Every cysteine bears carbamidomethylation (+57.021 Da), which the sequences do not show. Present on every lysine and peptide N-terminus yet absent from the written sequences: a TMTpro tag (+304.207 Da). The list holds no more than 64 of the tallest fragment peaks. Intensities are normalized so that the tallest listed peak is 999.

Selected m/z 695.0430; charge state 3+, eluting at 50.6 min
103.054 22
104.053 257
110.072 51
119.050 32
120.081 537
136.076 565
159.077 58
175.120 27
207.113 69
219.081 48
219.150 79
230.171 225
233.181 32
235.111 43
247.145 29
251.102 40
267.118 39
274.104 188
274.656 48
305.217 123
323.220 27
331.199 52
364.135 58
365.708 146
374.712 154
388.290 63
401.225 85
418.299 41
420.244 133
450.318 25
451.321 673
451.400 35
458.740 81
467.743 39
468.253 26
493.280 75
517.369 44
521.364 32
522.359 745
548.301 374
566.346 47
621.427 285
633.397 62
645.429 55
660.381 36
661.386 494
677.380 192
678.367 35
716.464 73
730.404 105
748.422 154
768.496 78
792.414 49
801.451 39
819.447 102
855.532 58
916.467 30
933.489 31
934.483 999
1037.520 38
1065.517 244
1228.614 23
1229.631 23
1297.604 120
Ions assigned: 451.321: y1; 522.359: y2; 621.427: y3; 768.496: y4; 855.532: y5; 420.244: b1; 548.301: b2; 661.386: b3; 748.422: b4; 934.483: b6; 1065.517: b7; 730.404: b4-H2O; 801.451: b5-H2O; 916.467: b6-H2O; 1297.604: b9-H2O; 633.397: a3; 159.077: internal SA; 219.150: internal FV-CO; 247.145: internal FV; 251.102: internal YS; 274.104: internal SAD; 104.053: imm. M; 120.081: imm. F; 136.076: imm. Y; 305.217: cleaved tag
Suggested sequence: DQLSADMYSFVAK
Conf.: secure, 99%
Mods: only the fixed ones | Elemental formula: C81[13C]14H149N17[15N]4O28S | Share of listed intensity explained: 74% | Protein match: Rho GTPase-activating protein 44 (Arhgap44, Q5SSM3) | Location: 195-207 | Species: Mus musculus | Measured neutral mass: 2082.107 Da | Order not fixed by the main ion series: A5-D6

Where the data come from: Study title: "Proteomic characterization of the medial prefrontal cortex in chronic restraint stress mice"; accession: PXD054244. The sample originates from Mus musculus. Sample conditions: material: medial prefrontal cortex. Enzyme: trypsin. Tandem mass spectra were obtained on Orbitrap Fusion Lumos.